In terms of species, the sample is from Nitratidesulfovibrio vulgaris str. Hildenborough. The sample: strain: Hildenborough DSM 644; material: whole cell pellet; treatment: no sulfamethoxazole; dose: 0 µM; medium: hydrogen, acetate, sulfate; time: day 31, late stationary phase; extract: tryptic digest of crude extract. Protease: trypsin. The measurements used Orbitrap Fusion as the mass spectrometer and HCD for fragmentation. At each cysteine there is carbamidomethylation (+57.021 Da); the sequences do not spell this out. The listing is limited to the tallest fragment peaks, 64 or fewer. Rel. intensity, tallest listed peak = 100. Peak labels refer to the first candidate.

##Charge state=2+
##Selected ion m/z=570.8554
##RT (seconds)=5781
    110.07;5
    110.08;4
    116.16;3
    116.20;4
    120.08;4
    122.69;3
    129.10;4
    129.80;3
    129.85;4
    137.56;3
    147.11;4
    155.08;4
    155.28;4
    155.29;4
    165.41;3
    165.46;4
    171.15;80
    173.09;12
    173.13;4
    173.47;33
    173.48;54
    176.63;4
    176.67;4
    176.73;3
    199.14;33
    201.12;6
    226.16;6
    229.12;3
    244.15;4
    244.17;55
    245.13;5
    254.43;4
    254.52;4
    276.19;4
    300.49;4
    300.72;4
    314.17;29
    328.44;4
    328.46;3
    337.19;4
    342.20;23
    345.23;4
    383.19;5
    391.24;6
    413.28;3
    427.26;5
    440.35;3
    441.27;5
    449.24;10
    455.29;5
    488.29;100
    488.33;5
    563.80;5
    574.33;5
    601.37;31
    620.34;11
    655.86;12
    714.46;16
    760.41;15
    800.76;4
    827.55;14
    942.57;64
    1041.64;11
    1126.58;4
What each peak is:
  120.08 Imm-F
  129.10 y1-H2O
  147.11 y1
  171.15 a2
  199.14 b2
  201.12 int(DL-CO)
  226.16 y2-H2O
  229.12 int(DL)
  244.17 y2
  245.13 int(PF)
  314.17 b3
  342.20 int(DLL)
  391.24 y3
  427.26 b4
  441.27 int(VDLL)
  455.29 int(DLLI)
  488.29 y4
  601.37 y5
  714.46 y6
  827.55 y7
  942.57 y8
  1041.64 y9
Leading candidate: VVDLLIPFPK [confident]
Molecular formula: C57H93N11O13 | Calculated mass: 1139.6954 Da | Error: +0.7 ppm | Bonds covered: 9 of 9 | Source protein: ATP synthase subunit beta (atpD, Q72E04) | Residues: 139-148 | Measured neutral mass: 1139.696 Da